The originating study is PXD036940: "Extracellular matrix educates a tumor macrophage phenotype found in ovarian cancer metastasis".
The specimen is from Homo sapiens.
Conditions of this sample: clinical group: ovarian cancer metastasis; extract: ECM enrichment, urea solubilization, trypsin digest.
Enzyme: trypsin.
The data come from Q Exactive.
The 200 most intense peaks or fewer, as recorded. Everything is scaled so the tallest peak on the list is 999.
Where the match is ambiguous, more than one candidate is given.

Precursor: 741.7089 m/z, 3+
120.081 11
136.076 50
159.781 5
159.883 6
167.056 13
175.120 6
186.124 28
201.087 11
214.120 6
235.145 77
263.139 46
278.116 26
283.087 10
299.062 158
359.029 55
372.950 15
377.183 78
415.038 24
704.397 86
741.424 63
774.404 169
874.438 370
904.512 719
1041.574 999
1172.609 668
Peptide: VYNVAEFDLMHTVVESLTR (fairly confident, 90%)
Theoretical neutral mass: 2222.1042 Da; Share of listed intensity explained: 81%; Taxon: Homo sapiens; Precursor neutral mass: 2222.105 Da; Cleavage: one end was not made by the enzyme; Residues whose order the peaks leave open: V1-Y2, V4-E6, F7-L9, T12-V13, V14-T18
Peak assignments:
1041.57 y9+
904.51 y8+
1172.61 y10+
774.40 y13++
704.40 y6+
377.18 b3+
235.15 a2+
136.08 immonium Y
263.14 b2+
186.12 y3-H2O++
278.12 int(YN)
201.09 int(AE)
120.08 immonium F
214.12 int(NV)
175.12 y1+